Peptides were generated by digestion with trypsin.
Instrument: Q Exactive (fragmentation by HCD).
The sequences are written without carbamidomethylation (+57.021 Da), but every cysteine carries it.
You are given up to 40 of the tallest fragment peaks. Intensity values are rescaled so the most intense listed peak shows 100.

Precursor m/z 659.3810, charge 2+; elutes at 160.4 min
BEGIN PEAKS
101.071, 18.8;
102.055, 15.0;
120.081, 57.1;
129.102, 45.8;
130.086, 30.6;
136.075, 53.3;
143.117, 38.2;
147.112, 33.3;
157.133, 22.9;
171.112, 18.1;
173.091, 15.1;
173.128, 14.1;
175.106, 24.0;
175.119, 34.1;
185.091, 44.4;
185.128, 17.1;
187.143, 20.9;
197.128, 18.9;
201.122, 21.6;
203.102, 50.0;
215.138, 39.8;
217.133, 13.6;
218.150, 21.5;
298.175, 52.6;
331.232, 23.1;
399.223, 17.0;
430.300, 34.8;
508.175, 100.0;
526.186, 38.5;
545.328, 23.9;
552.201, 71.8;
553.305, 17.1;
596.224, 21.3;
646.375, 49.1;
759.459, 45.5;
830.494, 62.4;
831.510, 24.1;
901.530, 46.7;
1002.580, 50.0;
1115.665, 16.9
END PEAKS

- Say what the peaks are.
  830.49 = y(8), 298.18 = b(3)-18, 203.10 = b(2), 1002.58 = y(10), 646.38 = y(6), 901.53 = y(9), 129.10 = y(1)-18, 759.46 = y(7), 185.09 = b(2)-18, 215.14 = TL internal, 430.30 = y(4), 147.11 = y(1), 130.09 = y(1)-17, 175.11 = a(2), 545.33 = y(5), 331.23 = y(3), 157.13 = AI-28 internal, 201.12 = y(2)-17, 218.15 = y(2), 187.14 = TL-28 internal, 197.13 = TL-18 internal, 185.13 = AI internal, 399.22 = b(4)-18, 1115.67 = y(11), 173.09 = TA internal

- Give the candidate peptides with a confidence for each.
  TTLTAAITN[Deamidated]VLAK 0.99

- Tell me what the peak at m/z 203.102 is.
  The peak at m/z 203.102 belongs to b(2), i.e. the first 2 residues (TT), charge 1+.

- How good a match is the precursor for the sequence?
  Theoretical m/z = 659.3848, thus error = -5.8 ppm.